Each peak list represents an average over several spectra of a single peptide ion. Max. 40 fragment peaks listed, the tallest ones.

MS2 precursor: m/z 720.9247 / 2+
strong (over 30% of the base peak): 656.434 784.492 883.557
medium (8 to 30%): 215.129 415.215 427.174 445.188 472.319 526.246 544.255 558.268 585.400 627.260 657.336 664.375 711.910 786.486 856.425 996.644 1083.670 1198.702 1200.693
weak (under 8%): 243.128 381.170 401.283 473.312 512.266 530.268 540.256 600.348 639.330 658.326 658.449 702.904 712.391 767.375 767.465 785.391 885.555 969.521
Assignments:
243.128	b2
401.283	y3
415.215	int. N(deam)SLV
427.174	b4-H2O
445.188	b4
472.319	y4
530.268	a5
540.256	b5-H2O
558.268	b5
585.400	y5
639.330	b6-H2O
656.434	y6
657.336	b6
664.375	y12++
711.910	prec-H2O++
712.391	prec-NH3++
767.375	b7-H2O
767.465	y7-NH3
784.492	y7
785.391	b7
856.425	b8
883.557	y8
969.521	b9
996.644	y9
1083.670	y10
1198.702	y11
Possible peptides:
1) LEN(deam)SLVQAIALLR (0.99)
Elemental formula: C64H113N17O20
Theoretical neutral mass: 1439.8348 Da
Matched intensity: 82%
Bond coverage: 10 of 12
Stretches of unproven order: L11-R13

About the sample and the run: The specimen is from Zea mays. These are CID spectra.